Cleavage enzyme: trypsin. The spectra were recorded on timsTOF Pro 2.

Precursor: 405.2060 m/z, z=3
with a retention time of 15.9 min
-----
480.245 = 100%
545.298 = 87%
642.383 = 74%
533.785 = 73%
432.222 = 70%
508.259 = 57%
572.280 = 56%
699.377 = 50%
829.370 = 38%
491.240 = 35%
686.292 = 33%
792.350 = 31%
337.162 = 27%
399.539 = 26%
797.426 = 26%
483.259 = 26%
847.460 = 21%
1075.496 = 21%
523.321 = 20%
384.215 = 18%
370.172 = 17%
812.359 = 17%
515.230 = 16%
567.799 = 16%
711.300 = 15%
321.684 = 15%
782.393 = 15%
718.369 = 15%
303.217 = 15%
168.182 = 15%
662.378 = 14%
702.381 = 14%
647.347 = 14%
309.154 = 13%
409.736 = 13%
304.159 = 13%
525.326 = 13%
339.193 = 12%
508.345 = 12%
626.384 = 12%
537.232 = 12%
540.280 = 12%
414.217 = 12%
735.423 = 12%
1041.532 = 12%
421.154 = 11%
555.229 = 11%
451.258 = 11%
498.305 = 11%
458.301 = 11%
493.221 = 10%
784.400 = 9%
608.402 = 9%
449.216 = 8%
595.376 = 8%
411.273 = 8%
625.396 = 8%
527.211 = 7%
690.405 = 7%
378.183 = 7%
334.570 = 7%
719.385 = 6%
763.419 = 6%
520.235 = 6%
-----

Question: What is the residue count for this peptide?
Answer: Its length is 11 residues.

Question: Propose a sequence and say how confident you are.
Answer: M(+15.99)GRGPGPLQER
Probability correct: 99%

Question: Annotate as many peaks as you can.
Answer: 304.16 y2+, 432.22 y3+, 545.30 y4+, 321.68 y5++, 699.38 y6+, 533.79 y10++, 515.23 b5+, 782.39 b8+, 414.22 y3-H2O+, 508.26 b6-CH4SO+, 555.23 b6-NH3+, 399.54 prec-NH3+++, 309.15 internal GPGP

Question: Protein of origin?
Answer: Matrin-3 (MATR3, P43243), residues 253 to 263.

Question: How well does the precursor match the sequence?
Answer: The mass error is -5.9 ppm, as the calculated m/z is 405.2084.